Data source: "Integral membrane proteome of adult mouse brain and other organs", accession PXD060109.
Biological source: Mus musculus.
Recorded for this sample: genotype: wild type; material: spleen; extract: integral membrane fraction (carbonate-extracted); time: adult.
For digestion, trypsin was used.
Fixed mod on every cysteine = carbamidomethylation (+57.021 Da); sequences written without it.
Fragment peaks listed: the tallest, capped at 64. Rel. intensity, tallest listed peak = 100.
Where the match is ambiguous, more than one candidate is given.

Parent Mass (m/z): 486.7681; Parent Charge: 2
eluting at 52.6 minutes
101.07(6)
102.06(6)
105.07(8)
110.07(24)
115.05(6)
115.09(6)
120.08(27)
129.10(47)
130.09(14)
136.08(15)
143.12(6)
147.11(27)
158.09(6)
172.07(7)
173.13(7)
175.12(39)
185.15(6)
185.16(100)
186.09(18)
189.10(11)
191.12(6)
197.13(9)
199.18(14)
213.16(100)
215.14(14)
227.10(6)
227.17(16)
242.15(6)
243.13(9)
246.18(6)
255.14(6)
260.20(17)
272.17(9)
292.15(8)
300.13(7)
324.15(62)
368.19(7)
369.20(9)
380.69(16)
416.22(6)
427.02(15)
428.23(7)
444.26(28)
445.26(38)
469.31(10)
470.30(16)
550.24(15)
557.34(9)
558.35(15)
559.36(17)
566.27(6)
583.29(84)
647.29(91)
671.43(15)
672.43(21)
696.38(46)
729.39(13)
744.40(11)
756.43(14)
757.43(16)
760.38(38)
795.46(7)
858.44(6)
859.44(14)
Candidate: IVLPNM[Oxidation]NR 99%
Modified residues: oxidation on M6; Formula: C41H73N13O12S; Intensity explained: 49%; Cleavages seen: 5 of 7; Protein's organism: Mus musculus
Peak identities: y1-NH3 at 158.09, y1 at 175.12, a2 at 185.16, b2 at 213.16, y5-CH4SO++ at 292.15, y5++ at 324.15, y6++ at 380.69, y4 at 550.24, y5-CH4SO at 583.29, y5 at 647.29, y6-CH4SO at 696.38, y6 at 760.38, y7 at 859.44
Likely co-fragmented peptide: GGGQIIPTAR (2+, m/z 485.28): b2 at 115.05, b3 at 172.07, b4 at 300.13, y4 at 444.26, y5 at 557.34